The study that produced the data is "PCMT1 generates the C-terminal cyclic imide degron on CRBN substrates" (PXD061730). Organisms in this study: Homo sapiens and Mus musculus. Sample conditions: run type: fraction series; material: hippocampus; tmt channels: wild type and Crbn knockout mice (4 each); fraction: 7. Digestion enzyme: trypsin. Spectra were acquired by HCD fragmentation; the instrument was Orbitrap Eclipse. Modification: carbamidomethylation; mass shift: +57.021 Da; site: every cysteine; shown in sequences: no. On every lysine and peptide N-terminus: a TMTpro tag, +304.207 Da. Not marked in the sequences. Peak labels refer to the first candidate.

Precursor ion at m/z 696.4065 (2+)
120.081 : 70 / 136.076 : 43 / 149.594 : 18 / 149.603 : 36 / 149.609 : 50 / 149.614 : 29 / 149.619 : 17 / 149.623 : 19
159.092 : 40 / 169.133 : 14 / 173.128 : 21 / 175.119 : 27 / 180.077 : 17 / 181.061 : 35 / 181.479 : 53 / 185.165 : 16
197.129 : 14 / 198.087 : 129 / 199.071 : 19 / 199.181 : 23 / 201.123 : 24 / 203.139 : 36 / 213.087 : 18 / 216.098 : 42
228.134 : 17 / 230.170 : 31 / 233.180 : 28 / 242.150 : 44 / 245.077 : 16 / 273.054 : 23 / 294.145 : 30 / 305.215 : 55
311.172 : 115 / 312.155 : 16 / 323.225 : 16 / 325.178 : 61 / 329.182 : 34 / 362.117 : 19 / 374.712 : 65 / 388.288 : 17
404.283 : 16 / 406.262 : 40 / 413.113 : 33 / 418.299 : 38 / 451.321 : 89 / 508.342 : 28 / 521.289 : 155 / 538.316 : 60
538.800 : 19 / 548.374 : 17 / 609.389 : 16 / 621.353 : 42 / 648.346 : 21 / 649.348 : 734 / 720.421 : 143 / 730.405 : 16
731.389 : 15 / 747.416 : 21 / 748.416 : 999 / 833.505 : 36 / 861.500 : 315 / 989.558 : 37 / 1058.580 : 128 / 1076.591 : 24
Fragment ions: 203.139 y2+ | 406.262 b1+ | 521.289 b2+ | 649.348 b3+ | 748.416 b4+ | 861.500 b5+ | 989.558 b6+ | 1076.591 b7+ | 730.405 b4-H2O+ | 731.389 b4-NH3+ | 1058.580 b7-H2O+ | 621.353 a3+ | 720.421 a4+ | 833.505 a5+ | 173.128 int. SL-CO | 198.087 int. QS-H2O | 201.123 int. SL | 216.098 int. QS | 228.134 int. QV | 242.150 int. IQ | 311.172 int. IQS-H2O | 329.182 int. IQS | 305.215 whole tag
Possible identities:
1. TDQVIQSLIA [near certain]
Modified residues: only the fixed ones | Mass error: -0.6 ppm | Cleavages seen: 8 of 9 | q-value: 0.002 | Observed mass: 1390.798 Da | Termini: one end was not made by the enzyme